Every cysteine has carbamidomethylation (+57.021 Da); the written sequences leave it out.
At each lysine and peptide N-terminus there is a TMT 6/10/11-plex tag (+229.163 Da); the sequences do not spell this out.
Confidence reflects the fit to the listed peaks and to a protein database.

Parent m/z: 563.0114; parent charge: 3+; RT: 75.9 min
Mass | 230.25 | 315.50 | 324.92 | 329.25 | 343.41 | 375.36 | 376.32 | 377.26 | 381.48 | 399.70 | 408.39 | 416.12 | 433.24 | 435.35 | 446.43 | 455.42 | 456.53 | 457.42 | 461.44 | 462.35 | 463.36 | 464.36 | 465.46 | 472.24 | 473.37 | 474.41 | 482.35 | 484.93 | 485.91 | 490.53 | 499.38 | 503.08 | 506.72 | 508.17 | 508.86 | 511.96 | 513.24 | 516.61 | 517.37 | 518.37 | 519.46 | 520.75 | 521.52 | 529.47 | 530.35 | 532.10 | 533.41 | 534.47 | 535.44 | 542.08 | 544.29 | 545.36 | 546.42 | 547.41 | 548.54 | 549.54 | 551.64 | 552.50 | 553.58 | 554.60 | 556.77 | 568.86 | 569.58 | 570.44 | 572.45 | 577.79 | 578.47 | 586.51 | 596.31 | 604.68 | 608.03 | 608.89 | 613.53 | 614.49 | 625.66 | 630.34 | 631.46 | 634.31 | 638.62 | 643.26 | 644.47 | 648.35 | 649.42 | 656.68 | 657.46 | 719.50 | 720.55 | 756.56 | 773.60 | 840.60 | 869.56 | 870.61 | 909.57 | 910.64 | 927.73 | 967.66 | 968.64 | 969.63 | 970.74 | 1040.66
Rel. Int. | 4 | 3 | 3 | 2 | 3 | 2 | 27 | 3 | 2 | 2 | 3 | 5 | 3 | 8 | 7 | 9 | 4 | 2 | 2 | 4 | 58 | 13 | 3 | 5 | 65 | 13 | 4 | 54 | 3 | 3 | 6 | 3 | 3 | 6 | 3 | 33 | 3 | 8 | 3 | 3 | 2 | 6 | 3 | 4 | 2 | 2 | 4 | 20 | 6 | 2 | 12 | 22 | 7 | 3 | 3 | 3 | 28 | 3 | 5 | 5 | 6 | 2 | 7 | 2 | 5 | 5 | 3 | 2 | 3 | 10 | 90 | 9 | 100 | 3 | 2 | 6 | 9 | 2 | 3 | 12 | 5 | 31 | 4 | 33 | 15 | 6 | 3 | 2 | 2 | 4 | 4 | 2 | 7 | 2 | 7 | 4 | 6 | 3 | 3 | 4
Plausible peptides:
1. ISEPAAAVFVPK [highly likely]
Chemical formula: C74[13C]8H133N15[15N]2O20
Matched intensity: 35%
Cleavages seen: 6 of 11
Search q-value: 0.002
From protein: DUF3352 domain-containing protein (Synpcc7942_0614, Q31QM3)
Residues: 42-53
Organism: Synechococcus elongatus
Ions assigned:
- 376.32: y1 +K
- 473.37: y2 +P
- 572.45: y3 +V
- 719.50: y4 +F
- 343.41: b1 +I
- 869.56: b7
- 435.35: b7(2+)
- 968.64: b8 +V
- 484.93: b8(2+)
- 608.03: b10(2+) +FV
- 656.68: b11(2+) +P
- 455.42: y2-H2O
- 377.26: y1 isotope
- 474.41: y2 isotope
- 720.55: y4 isotope
- 870.61: b7 isotope
- 969.63: b8 isotope

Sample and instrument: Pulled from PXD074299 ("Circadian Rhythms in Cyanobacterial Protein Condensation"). The sample was prepared from Synechococcus elongatus PCC 7942 = FACHB-805. Proteolytic enzyme: trypsin. Instrument used: Orbitrap Fusion Lumos. Fragmentation used: CID. Fragments were measured at unit resolution, so match them within 0.5 m/z.